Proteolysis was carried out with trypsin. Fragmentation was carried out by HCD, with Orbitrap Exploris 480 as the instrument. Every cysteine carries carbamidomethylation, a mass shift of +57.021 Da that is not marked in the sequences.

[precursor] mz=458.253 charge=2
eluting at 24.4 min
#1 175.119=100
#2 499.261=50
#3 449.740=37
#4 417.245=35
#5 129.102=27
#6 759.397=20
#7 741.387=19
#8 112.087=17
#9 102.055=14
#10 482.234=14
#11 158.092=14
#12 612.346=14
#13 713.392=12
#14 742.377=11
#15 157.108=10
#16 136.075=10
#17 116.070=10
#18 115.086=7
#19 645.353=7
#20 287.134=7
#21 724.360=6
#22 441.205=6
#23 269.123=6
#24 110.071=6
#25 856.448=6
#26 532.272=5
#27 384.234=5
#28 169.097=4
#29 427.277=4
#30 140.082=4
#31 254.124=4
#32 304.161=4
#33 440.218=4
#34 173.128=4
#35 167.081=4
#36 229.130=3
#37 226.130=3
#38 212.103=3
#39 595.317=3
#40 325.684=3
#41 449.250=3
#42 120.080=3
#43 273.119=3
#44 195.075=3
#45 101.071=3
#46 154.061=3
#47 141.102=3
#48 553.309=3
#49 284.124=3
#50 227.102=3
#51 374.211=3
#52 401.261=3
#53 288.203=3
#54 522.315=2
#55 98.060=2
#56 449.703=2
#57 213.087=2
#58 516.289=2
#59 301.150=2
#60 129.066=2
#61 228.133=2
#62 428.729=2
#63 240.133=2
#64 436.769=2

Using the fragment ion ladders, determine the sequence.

The precursor's neutral mass is 914.491 Da, given m/z 458.253 and charge 2+.

Stepping through the y ions from the C-terminus, beginning from water plus a proton (19.018):
y1 175.119: +156.101 = R
y2 304.161: +129.042 = E
y3 417.245: +113.084 = L/I
y4 532.272: +115.027 = D
y5 645.353: +113.081 = L/I
y6 759.397: +114.044 = N
Final y -> MH+: 156.10 = R

Beginning at a proton (1.007), read the b ions from the N-terminus:
b ion 384.234: +383.227 = residues not identified by this step
b ion 499.261: +115.027 = D
b ion 612.346: +113.085 = L/I
b ion 741.387: +129.041 = E
From the final b ion to the full peptide (MH+, water subtracted): 156.10 = R

The peptide that matches is RNLDIER, with a calculated mass of 914.493 Da. Note that the steps do not separate L from I.

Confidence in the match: 0.99
Peak identities: E immonium at 102.055, R-NH3 immonium at 112.087, y1-H2O at 157.108, y1-NH3 at 158.092, y1 at 175.119, int. NL at 228.133, b2-NH3 at 254.124, y2-NH3 at 287.134, y2 at 304.161, b3 at 384.234, y3 at 417.245, precursor-H2O++ at 449.250, precursor-NH3++ at 449.740, b4-NH3 at 482.234, b4 at 499.261, y4 at 532.272, b5-NH3 at 595.317, b5 at 612.346, y5 at 645.353, a6 at 713.392, b6-NH3 at 724.360, b6 at 741.387, y6-NH3 at 742.377, y6 at 759.397